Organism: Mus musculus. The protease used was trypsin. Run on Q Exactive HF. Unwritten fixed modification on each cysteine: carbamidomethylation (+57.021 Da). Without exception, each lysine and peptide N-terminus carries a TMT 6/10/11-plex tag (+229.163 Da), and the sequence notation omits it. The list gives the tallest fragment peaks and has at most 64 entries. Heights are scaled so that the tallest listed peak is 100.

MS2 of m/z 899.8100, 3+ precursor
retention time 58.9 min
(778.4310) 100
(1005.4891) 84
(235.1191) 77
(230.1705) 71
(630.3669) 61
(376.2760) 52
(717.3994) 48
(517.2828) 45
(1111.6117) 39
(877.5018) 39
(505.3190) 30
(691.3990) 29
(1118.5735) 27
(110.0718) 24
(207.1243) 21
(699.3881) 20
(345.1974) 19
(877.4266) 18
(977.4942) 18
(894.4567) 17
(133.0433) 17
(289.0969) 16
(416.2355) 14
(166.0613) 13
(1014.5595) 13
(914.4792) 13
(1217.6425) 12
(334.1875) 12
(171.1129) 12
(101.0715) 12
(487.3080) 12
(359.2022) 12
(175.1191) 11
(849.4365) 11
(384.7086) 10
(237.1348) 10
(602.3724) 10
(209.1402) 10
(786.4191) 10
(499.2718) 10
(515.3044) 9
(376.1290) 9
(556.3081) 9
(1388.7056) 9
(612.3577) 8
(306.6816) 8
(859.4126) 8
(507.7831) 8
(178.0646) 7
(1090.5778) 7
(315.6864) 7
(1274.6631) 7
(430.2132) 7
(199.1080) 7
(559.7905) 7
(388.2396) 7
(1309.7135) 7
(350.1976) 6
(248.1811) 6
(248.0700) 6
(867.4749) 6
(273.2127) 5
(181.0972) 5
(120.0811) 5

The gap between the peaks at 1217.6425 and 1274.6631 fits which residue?
Delta = 57.0206; match: glycine (G) (residue mass 57.0215).

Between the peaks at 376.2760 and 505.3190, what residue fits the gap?
Between the peaks lies a gap of 129.0430, matching glutamate (E), for which the residue mass is 129.0426.

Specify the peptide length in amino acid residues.
A total of 20 residues.

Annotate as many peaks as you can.
376.28 y1; 505.32 y2; 691.40 y3; 778.43 y4; 877.50 y5; 1014.56 y6; 507.78 y6^2+; 1111.61 y7; 556.31 y7^2+; 1309.71 y9; 345.20 b1; 416.24 b2; 517.28 b3; 630.37 b4; 717.40 b5; 877.43 b6; 1005.49 b7; 1118.57 b8; 1217.64 b9; 1274.66 b10; 1388.71 b11; 487.31 y2-18; 499.27 b3-18; 612.36 b4-18; 699.39 b5-18; 859.41 b6-18; 388.24 a2; 602.37 a4; 849.44 a6; 977.49 a7; 1090.58 a8; 171.11 int PT-28; 181.10 int PT-18; 199.11 int PT; 207.12 int PH-28; 209.14 int HV-28; 235.12 int PH; 237.13 int HV; 248.07 int SC; 289.10 int CQ; 334.19 int PHV; 376.13 int SCQ; 101.07 imm Q; 110.07 imm H; 133.04 imm C(cam); 230.17 tag ion

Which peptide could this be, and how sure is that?
DATLSCQIVGNPTPHVSWEK (very high, 99%)